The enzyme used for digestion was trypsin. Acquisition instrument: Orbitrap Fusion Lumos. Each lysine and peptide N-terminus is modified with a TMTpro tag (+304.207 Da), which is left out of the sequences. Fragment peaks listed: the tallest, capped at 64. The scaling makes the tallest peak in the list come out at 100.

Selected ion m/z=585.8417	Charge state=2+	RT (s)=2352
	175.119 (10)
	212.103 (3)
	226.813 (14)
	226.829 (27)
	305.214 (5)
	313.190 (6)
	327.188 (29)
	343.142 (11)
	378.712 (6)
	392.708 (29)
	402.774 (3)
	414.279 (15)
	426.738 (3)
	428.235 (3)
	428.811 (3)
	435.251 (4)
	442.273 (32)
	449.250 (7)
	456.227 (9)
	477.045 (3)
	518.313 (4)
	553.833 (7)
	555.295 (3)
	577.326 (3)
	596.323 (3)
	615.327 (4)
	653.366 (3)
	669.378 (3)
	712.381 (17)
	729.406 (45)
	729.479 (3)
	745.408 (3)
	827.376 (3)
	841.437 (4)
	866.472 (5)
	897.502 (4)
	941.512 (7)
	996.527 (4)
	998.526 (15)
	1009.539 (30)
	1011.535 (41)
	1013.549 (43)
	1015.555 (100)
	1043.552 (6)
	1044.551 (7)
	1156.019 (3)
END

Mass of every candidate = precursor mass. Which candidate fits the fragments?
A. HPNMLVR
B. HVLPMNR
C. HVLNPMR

Choice A, HPNMLVR.

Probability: 95%
Matched peaks: 175.119 -> y1+ | 305.214 -> whole tag | 343.142 -> internal PNM | 392.708 -> b4++ | 414.279 -> a1+ | 442.273 -> b1+ | 449.250 -> b5++ | 456.227 -> internal PNML | 518.313 -> y4+ | 555.295 -> internal PNMLV | 577.326 -> p-NH3++ | 615.327 -> y5-NH3+ | 653.366 -> b3+ | 712.381 -> y6-NH3+ | 729.406 -> y6+ | 897.502 -> b5+